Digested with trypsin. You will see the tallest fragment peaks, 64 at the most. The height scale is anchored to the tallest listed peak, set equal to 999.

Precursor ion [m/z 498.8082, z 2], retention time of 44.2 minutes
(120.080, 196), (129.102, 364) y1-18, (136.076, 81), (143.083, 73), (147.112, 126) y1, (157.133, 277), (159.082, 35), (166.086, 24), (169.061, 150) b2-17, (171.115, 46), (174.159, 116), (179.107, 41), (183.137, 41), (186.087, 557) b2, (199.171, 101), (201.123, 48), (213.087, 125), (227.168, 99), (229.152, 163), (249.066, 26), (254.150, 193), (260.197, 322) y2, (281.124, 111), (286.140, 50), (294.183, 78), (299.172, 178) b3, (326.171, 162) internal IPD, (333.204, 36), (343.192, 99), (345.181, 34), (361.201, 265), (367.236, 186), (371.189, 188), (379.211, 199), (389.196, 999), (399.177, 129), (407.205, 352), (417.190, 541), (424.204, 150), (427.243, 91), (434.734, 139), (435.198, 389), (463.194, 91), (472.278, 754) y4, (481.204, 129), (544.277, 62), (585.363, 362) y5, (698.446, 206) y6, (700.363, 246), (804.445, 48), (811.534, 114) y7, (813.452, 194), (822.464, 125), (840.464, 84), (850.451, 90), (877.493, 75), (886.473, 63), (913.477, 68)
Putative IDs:
* ANLLIPDIK, 0.99
Molecular formula: C46H81N11O13
Precursor error: +0.3 ppm
Explained intensity: 32%
Backbone bonds with an ion: 6 of 8
Neutral mass: 995.602 Da